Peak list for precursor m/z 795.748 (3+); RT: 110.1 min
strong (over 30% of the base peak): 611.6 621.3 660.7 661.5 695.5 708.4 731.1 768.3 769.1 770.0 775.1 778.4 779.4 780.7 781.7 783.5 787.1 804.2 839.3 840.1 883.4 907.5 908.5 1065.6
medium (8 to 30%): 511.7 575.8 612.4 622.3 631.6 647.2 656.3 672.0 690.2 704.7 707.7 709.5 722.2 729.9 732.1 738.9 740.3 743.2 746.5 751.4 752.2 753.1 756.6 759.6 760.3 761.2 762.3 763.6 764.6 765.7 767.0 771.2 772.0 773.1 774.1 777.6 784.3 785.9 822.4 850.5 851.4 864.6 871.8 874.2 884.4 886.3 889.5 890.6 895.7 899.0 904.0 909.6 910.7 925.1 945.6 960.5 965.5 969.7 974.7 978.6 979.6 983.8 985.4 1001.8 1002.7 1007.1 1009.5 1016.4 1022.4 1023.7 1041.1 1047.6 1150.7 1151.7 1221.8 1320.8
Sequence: [Carbamidomethyl]-GPLLDDGALLQAVSAGAASPEFTK, probability 30%; else GPLLDD[Carbamidomethyl]GALLQAVSAGAASPEFTK, probability 25%; else GPLLD[Carbamidomethyl]DGALLQAVSAGAASPEFTK, probability 15%; else another sequence or form, probability 30%
These differ only in where the modification sits.
Fragment matches for the leading candidate: b12²⁺ (611.6), y5 (621.3), y5 iso1 (622.3), b13²⁺ (660.7), b14-H2O²⁺ (695.5), b14²⁺ (704.7), y6 (708.4), y6 iso1 (709.5), b15-H2O²⁺ (731.1), y15²⁺ (738.9), b16²⁺ (768.3), b8-H2O (778.4), y7 (779.4), b17²⁺ (804.2), y8 (850.5), y8 iso1 (851.4), b19²⁺ (883.4), y9-H2O (889.5), y9-H2O iso1 (890.6), y9 (907.5), y9 iso1 (908.5), y10-H2O (960.5), y20²⁺ (974.7), y10 (978.6), y10 iso1 (979.6), y11-H2O (1047.6), y11 (1065.6), b11 (1150.7), b11 iso1 (1151.7), b13 (1320.8)

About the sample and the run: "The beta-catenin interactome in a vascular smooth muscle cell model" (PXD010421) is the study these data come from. The sample material stems from Rattus norvegicus. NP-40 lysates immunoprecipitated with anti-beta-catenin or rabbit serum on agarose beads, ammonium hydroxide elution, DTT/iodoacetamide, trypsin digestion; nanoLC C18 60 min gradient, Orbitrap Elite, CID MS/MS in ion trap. Sample conditions: strain: A10 (ATCC CRL-1476); material: aortic vascular smooth muscle cells; medium: high glucose DMEM with 10% fetal bovine serum; treatment: rabbit serum control pull-down; extract: immunoprecipitate eluate. The peptides come from proteins digested with trypsin. Mass spectrometer: LTQ Orbitrap Elite. Fragmentation method: CID. Fragment masses are of low resolution, good to about 0.5 m/z.